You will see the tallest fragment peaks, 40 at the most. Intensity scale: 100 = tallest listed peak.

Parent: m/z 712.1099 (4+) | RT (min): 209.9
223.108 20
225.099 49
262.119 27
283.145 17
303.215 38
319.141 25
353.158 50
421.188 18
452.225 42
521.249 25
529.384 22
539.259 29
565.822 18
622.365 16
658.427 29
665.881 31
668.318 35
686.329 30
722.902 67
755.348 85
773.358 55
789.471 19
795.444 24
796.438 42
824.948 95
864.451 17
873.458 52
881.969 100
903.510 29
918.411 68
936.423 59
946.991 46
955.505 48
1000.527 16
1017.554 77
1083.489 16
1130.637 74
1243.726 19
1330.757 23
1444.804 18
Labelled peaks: 225.10 (b2+) | 262.12 (internal-FN) | 303.22 (y2+) | 319.14 (internal-FNG) | 353.16 (b3+) | 452.23 (b4+) | 521.25 (b5-H2O+) | 529.38 (y4+) | 539.26 (b5+) | 565.82 (y9++) | 622.37 (y10++) | 658.43 (y5+) | 665.88 (y11++) | 668.32 (b6-H2O+) | 686.33 (b6+) | 722.90 (y12++) | 755.35 (b7-H2O+) | 773.36 (b7+) | 789.47 (y6+) | 796.44 (y13++) | 824.95 (y14++) | 873.46 (y15-NH3++) | 881.97 (y15++) | 903.51 (y7+) | 918.41 (b8-H2O+) | 936.42 (b8+) | 946.99 (y16-NH3++) | 955.51 (y16++) | 1000.53 (y8-NH3+) | 1017.55 (y8+) | 1083.49 (b9+) | 1130.64 (y9+) | 1243.73 (y10+) | 1330.76 (y11+) | 1444.80 (y12+)
Peptide call: SHQVSFSYFNGFNSLLNNMELIRK
Probability correct: 99%
Chemical formula: C128H193N35O37S | Mass error: +3.1 ppm | Explained intensity: 94% | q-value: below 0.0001 | Species: Mus musculus | Residues the ladder does not order: S1-H2, R23-K24

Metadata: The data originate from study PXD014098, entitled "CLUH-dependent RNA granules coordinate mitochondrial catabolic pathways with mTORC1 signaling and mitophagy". Sample origin: Mus musculus. The study asks how the mRNA-binding protein CLUH organises mitochondrial metabolism in liver cells in response to nutrients. Label-free proteomics compared primary hepatocytes from liver-specific Cluh knockout mice and wild-type littermates, under basal glucose-rich medium and after 2 h of HBSS starvation. Recorded for this sample: material: primary hepatocytes; genotype: liver-specific Cluh knockout. The peptides come from proteins digested with trypsin. How were the spectra acquired? On Q Exactive, using HCD.